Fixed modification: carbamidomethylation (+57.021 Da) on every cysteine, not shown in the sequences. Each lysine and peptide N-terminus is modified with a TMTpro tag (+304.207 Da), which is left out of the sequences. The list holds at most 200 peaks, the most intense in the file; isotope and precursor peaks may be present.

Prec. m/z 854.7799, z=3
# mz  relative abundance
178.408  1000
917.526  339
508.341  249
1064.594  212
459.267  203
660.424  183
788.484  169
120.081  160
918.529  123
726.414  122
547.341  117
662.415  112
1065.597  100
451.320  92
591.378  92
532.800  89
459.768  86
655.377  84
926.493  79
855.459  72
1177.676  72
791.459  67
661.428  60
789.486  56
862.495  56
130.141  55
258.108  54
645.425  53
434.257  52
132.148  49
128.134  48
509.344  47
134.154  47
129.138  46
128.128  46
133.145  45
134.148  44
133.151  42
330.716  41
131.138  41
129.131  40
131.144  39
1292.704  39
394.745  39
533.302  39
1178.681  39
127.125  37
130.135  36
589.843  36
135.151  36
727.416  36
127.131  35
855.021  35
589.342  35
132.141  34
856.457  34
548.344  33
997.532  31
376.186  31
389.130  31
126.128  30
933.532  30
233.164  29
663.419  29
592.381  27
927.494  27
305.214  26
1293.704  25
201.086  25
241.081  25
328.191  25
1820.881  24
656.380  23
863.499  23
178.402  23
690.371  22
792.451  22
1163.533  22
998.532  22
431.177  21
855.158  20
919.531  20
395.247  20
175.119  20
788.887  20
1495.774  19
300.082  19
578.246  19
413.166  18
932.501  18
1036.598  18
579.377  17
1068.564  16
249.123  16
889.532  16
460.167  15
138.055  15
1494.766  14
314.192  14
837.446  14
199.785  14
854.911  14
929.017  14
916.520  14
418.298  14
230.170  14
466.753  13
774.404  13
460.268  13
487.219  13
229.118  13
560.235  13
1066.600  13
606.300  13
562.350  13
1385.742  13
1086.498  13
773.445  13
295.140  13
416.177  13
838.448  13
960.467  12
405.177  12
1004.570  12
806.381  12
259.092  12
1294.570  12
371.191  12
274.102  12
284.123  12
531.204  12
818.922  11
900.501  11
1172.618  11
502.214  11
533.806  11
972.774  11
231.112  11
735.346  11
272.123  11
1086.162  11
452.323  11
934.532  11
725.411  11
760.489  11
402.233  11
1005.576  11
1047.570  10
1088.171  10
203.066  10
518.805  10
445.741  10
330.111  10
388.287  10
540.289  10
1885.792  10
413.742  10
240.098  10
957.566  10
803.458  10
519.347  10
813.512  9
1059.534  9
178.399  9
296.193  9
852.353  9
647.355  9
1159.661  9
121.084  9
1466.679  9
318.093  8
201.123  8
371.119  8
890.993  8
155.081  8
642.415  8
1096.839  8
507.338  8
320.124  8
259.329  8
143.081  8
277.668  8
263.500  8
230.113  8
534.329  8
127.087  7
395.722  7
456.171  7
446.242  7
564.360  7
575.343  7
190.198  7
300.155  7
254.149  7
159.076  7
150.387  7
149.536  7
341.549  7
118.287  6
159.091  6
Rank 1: ELLQEFIDSDAAAEAM(+15.99)GK
Match confidence: very strong, 99%
Mods: oxidation on M16
Molecular formula: C99[13C]14H182N22[15N]4O38S
Calculated monoisotopic mass: 2561.3180 Da
Precursor error: -0.1 ppm
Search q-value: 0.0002
Protein match: Mammaglobin-B (SCGB2A1, O75556)
Species: Homo sapiens
Observed mass: 2561.318 Da
Order not fixed by the main ion series: S9-D10, A13-E14
Matched peaks:
- imm. F, 120.081
- imm. F isotope, 121.084
- reporter, 126.128
- reporter, 127.125
- reporter, 127.131
- reporter, 128.128
- reporter, 128.134
- reporter, 129.131
- reporter, 129.138
- reporter, 130.135
- reporter, 130.141
- reporter, 131.138
- reporter, 131.144
- reporter, 132.141
- reporter, 132.148
- reporter, 133.145
- reporter, 133.151
- reporter, 134.148
- reporter, 134.154
- reporter, 135.151
- internal AA, 143.081
- internal AE, 201.086
- internal ID-CO, 201.123
- internal DS, 203.066
- internal ID, 229.118
- internal QE-CO, 230.113
- internal QE-H2O, 240.098
- internal QE, 258.108
- internal AAE, 272.123
- internal SDA, 274.102
- y3-CH4SO++, 296.193
- internal DSD-H2O, 300.082
- whole tag, 305.214
- internal DSD, 318.093
- y3++, 328.191
- internal LQE, 371.191
- internal FID, 376.186
- internal DSDA, 389.130
- internal QEF, 405.177
- internal IDSD, 431.177
- b1, 434.257
- y1, 451.320
- y1 isotope, 452.323
- y2, 508.341
- y2 isotope, 509.344
- a2, 519.347
- b2, 547.341
- b2 isotope, 548.344
- y3-CH4SO, 591.378
- y3-CH4SO isotope, 592.381
- b3-H2O, 642.415
- y3, 655.377
- y3 isotope, 656.380
- b3, 660.424
- b3 isotope, 661.428
- y4-CH4SO, 662.415
- y4-CH4SO isotope, 663.419
- y4, 726.414
- y4 isotope, 727.416
- a4, 760.489
- b4, 788.484
- b4 isotope, 789.486
- y5-CH4SO, 791.459
- y5-H2O, 837.446
- y5-H2O isotope, 838.448
- y6-CH4SO, 862.495
- y6-CH4SO isotope, 863.499
- a5, 889.532
- b5-NH3, 900.501
- b5, 917.526
- b5 isotope, 918.529
- b5 2nd isotope, 919.531
- y6, 926.493
- y6 isotope, 927.494
- y7-CH4SO, 933.532
- y7-CH4SO isotope, 934.532
- y7, 997.532
- y7 isotope, 998.532
- y8-CH4SO, 1004.570
- y8-CH4SO isotope, 1005.576
- a6, 1036.598
- b6-NH3, 1047.570
- b6, 1064.594
- b6 isotope, 1065.597
- b6 2nd isotope, 1066.600
- y8, 1068.564
- b7-H2O, 1159.661
- b7, 1177.676
- b7 isotope, 1178.681
- b8, 1292.704
- b8 isotope, 1293.704
- b10, 1494.766
- b10 isotope, 1495.774

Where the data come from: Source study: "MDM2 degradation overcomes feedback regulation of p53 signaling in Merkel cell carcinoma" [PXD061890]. In terms of species, the sample is from Homo sapiens. The digest was prepared with trypsin. Spectra were recorded on Orbitrap Fusion Lumos using HCD fragmentation.